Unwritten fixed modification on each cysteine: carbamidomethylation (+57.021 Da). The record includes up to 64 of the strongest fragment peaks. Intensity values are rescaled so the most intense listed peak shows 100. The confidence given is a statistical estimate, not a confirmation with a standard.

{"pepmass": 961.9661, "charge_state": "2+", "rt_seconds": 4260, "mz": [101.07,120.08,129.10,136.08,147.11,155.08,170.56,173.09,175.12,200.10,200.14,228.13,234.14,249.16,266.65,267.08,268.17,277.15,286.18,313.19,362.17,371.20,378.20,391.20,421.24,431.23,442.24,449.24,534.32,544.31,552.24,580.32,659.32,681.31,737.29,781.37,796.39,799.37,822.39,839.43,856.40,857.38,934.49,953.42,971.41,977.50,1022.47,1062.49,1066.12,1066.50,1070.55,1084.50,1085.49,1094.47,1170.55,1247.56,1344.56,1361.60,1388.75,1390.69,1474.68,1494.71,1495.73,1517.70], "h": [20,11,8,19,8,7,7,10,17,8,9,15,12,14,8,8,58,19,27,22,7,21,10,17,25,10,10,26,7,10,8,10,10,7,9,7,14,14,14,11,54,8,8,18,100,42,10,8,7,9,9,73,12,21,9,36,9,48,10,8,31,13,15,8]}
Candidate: ATLYLNYLN[Deamidated]GGGNEAHSK
How sure: secure
Mods: deamidation on N9
Precursor error: +0.3 ppm
Intensity explained: 66%
Bond coverage: 13 of 17
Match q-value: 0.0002
Source protein: Coatomer subunit gamma (AXG93_2839s1150, A0A176VDS9)
Protein positions: 535-552
Observed mass: 1921.918 Da
Peak assignments:
  129.10 y1-H2O
  136.08 Imm-Y
  147.11 y1
  155.08 b2-H2O
  173.09 b2
  200.14 int LN-CO
  228.13 int LN
  234.14 y2
  249.16 int LY-CO
  268.17 b3-H2O
  277.15 int LY
  286.18 b3
  371.20 y3
  378.20 int TLY
  391.20 int YLN
  421.24 a4
  431.23 b4-H2O
  442.24 y4
  449.24 b4
  544.31 b5-H2O
  681.31 y13²⁺
  781.37 y8-H2O
  799.37 y8
  839.43 b7
  856.40 y9
  934.49 b8-H2O
  971.41 y10
  1066.50 y11-H2O
  1084.50 y11
  1247.56 y12
  1344.56 y13-NH3
  1361.60 y13
  1474.68 y14

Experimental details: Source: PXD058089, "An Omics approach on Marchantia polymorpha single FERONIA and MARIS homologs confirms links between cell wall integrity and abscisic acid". Organism of origin: Marchantia polymorpha. Sample details: run type: fraction series; material: thallus with rhizoids; pooled conditions: Tak-1, Tak-2, Mpfer-1, Mpmri-1; extract: strong cation exchange fractionation; fraction: SCX fraction 6. Proteolysis: trypsin. These are HCD spectra acquired on Q Exactive Plus.